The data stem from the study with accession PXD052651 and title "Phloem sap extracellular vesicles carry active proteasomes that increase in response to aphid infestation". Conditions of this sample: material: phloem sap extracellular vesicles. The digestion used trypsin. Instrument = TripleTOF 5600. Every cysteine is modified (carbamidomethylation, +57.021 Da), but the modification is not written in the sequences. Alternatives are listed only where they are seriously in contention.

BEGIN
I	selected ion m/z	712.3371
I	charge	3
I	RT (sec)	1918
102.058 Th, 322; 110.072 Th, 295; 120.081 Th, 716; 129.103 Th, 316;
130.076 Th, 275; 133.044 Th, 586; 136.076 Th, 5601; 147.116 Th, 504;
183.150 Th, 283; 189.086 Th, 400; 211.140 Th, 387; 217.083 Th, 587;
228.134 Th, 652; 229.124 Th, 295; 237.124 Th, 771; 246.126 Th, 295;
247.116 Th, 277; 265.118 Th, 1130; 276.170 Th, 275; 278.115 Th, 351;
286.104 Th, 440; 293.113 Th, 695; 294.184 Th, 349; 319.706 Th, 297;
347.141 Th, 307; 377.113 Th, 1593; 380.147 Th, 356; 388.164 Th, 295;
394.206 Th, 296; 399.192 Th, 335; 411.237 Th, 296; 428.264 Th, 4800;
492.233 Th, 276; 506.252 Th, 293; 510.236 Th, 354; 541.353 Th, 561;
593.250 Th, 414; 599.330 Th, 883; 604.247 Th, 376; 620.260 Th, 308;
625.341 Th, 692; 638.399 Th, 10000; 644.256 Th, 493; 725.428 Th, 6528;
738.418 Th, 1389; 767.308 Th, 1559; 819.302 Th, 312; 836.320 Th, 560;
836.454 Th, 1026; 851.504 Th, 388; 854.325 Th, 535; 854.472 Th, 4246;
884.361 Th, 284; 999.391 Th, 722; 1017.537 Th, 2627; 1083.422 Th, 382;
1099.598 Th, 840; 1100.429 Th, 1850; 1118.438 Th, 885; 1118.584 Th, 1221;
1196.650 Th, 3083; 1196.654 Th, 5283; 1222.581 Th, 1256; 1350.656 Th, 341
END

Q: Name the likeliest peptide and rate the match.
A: SECINYSYTYESPLPVGR
Confidence: highly likely

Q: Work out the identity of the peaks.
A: 133.044 is immonium C(cam) | 136.076 is immonium Y | 189.086 is a2 | 217.083 is b2 | 228.134 is internal-IN | 237.124 is internal-YT-28 | 265.118 is internal-YT | 278.115 is internal-NY | 293.113 is internal-YE | 319.706 is y6^2+ | 377.113 is b3 | 380.147 is internal-YES | 388.164 is internal-CIN | 411.237 is y4-17 | 428.264 is y4 | 541.353 is y5 | 604.247 is b5 | 638.399 is y6 | 725.428 is y7 | 767.308 is b6 | 836.320 is b7-18 | 836.454 is y8-18 | 854.325 is b7 | 854.472 is y8 | 999.391 is b8-18 | 1017.537 is y9 | 1100.429 is b9-18 | 1118.438 is b9 | 1118.584 is y10 | 1350.656 is y12-18

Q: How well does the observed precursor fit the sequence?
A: We calculate m/z 712.3299, so the error is +10.2 ppm.

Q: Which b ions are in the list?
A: b2, b3, b5, b6, b7 and b9.

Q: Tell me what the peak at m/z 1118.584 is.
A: m/z 1118.584 is y10: the last 10 residues (TYESPLPVGR), charge 1+.

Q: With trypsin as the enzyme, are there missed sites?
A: There are none.